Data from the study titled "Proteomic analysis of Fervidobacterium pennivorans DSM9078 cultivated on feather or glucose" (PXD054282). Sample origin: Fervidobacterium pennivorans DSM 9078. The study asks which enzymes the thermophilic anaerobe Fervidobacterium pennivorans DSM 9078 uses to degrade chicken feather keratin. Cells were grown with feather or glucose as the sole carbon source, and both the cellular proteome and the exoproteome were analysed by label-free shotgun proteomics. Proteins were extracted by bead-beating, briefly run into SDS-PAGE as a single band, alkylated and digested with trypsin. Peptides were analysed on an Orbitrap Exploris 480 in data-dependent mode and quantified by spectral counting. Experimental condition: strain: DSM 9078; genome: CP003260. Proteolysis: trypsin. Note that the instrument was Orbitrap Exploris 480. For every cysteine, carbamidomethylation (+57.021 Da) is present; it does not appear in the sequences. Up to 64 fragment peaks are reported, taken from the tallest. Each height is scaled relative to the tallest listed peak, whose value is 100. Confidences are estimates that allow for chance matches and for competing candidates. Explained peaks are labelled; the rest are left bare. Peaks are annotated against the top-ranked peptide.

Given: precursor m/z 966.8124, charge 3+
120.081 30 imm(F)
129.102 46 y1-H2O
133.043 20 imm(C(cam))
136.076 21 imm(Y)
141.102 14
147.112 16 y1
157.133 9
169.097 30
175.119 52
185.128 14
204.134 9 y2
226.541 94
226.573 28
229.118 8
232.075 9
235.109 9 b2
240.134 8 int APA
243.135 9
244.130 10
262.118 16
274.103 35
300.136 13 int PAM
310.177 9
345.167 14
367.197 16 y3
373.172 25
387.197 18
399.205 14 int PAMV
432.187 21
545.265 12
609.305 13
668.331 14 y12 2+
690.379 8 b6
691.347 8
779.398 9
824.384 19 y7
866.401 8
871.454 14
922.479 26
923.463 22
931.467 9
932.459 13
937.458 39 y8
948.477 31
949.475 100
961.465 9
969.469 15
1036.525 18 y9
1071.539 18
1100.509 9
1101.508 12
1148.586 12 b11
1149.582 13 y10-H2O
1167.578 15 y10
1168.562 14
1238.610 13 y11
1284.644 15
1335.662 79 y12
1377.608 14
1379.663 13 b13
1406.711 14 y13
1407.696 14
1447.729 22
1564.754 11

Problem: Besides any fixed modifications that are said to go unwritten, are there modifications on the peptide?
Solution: No, there is none to report.

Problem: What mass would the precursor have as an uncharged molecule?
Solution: First m/z − 1.00728, then × 3: 2897.415 Da.

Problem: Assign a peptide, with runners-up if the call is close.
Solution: FSLDKVGCLGACALAPAMVINDEVYGK
Conf.: 0.99

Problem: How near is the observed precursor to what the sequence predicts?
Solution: Using the theoretical m/z of 966.8115, one obtains an error of +1.0 ppm.

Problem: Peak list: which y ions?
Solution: y1, y2, y3, y7, y8, y9, y10, y11, y12 and y13.

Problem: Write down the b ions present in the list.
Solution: b2, b6, b11 and b13.